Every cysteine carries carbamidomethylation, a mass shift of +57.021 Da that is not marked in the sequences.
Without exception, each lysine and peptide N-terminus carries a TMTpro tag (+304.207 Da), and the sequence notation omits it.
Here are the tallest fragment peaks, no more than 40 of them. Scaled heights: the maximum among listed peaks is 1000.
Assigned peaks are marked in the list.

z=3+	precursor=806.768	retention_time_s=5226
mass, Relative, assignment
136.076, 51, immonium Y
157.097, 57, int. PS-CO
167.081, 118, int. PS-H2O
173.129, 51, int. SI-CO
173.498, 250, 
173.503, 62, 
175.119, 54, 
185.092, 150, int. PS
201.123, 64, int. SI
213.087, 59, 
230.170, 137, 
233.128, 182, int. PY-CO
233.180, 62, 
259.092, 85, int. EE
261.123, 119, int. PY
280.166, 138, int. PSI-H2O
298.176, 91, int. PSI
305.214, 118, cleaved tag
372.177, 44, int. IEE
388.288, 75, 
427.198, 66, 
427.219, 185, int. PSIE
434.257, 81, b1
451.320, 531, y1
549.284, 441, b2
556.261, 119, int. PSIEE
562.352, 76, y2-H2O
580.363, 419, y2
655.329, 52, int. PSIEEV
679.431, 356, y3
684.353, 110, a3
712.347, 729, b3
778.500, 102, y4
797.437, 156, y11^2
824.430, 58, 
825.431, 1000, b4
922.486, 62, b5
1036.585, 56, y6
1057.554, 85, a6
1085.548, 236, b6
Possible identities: {"EDYIPYPSIEEVVEK": "very strong, 99%"}
Elemental formula: C99[13C]14H174N18[15N]4O35
Bond coverage: 11 of 14
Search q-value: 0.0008
Protein match: RAP1 GTPase activating protein 2 (Rap1gap2, A0A8I6AMZ1)
Protein positions: 160-174
Organism: Rattus norvegicus
Observed mass: 2417.282 Da

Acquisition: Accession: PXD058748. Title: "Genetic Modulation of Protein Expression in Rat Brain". Organism(s): Rattus norvegicus. Conditions of this sample: material: whole brain. Proteins were cut into peptides with trypsin. Measured on Orbitrap Fusion (HCD).